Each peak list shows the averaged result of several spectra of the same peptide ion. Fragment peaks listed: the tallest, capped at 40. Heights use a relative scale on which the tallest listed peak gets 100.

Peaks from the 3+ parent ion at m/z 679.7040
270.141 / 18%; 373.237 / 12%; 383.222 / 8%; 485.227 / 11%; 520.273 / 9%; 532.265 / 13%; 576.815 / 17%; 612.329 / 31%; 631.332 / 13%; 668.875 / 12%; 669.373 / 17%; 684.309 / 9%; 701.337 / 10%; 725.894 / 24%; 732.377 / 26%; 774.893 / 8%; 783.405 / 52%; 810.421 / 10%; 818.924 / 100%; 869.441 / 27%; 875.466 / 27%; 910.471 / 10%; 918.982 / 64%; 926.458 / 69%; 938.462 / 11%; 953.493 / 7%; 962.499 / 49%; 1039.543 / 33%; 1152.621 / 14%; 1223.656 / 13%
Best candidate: LSSLADNLALLGHTVLEDR 99%
Elemental formula: C88H149N25O30
Explained intensity: 94%
Bond coverage: 15 of 18
Stretches of unproven order: L16-R19
Fragment ions: 818.924 y15^2, 926.458 y8, 918.982 y17^2, 783.405 y14^2, 962.499 y18^2, 1039.543 y9, 612.329 y11^2, 875.466 y16^2, 869.441 y7, 732.377 y6, 725.894 y13^2, 270.141 b3-H2O, 669.373 y12^2+i, 576.815 y10^2, 1152.621 y10, 532.265 y4, 631.332 y5, 1223.656 y11, 668.875 y12^2, 701.337 b7, 910.471 y17-NH3^2, 520.273 y9^2, 684.309 b7-NH3, 383.222 b4-H2O, 774.893 y14-NH3^2, 953.493 y18-H2O^2

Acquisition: Sample origin: Zea mays. Ion dissociation was performed by CID.